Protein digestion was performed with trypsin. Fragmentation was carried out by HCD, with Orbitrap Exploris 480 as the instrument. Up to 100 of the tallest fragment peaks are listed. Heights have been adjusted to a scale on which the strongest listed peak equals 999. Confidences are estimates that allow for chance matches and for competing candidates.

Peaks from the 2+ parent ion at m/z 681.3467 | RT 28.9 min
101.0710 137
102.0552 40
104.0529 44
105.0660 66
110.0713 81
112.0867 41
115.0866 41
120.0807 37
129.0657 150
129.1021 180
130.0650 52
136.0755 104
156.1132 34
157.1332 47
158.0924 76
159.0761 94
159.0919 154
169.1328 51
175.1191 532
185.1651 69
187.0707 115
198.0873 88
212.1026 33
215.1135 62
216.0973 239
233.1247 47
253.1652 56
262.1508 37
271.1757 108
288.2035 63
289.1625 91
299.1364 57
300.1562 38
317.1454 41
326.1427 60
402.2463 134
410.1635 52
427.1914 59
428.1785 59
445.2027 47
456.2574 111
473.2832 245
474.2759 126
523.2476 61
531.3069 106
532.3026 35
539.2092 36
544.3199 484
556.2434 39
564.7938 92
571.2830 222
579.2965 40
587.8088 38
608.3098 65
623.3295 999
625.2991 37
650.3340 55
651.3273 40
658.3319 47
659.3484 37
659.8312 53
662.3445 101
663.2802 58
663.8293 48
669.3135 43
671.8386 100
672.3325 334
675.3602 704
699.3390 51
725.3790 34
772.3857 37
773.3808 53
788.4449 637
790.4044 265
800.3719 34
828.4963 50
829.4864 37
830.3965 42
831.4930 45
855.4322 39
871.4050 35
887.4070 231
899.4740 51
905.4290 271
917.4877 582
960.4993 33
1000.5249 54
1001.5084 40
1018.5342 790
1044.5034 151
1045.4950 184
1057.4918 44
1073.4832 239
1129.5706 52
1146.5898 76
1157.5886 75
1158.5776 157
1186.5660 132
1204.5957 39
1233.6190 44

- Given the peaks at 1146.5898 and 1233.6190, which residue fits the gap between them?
  The residue matching the gap of 87.0292 is serine (S), residue mass 87.0320.

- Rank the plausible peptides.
  GASQTELMAALNR [high, 99%]

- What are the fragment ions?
  101.0710 [a(2)]; 102.0552 [immonium E]; 104.0529 [immonium M]; 112.0867 [immonium R-NH3]; 129.0657 [b(2)]; 158.0924 [y(1)-NH3]; 159.0761 [internal-AS]; 175.1191 [y(1)]; 198.0873 [b(3)-H2O]; 216.0973 [b(3)]; 289.1625 [y(2)]; 299.1364 [internal-SQT-H2O]; 317.1454 [internal-SQT]; 326.1427 [b(4)-H2O]; 402.2463 [y(3)]; 427.1914 [b(5)-H2O]; 428.1785 [b(5)-NH3]; 445.2027 [b(5)]; 456.2574 [y(4)-NH3]; 473.2832 [y(4)]; 544.3199 [y(5)]; 564.7938 [y(10)-H2O^2+]; 608.3098 [y(11)-H2O^2+]; 658.3319 [y(6)-NH3]; 669.3135 [b(7)-H2O]; 675.3602 [y(6)]; 788.4449 [y(7)]; 871.4050 [b(9)-H2O]; 899.4740 [y(8)-H2O]; 917.4877 [y(8)]; 1000.5249 [y(9)-H2O]; 1001.5084 [y(9)-NH3]; 1018.5342 [y(9)]; 1129.5706 [y(10)-NH3]; 1146.5898 [y(10)]; 1233.6190 [y(11)]
Looks chimeric with: DALRDQMGWIR (2+, m/z 680.84): 187.0707 [b(2)]; 288.2035 [y(2)]; 300.1562 [b(3)]; 531.3069 [y(4)]; 571.2830 [b(5)]; 662.3445 [y(5)]; 699.3390 [b(6)]; 790.4044 [y(6)]; 887.4070 [b(8)]; 905.4290 [y(7)]; 1073.4832 [b(9)]; 1186.5660 [b(10)]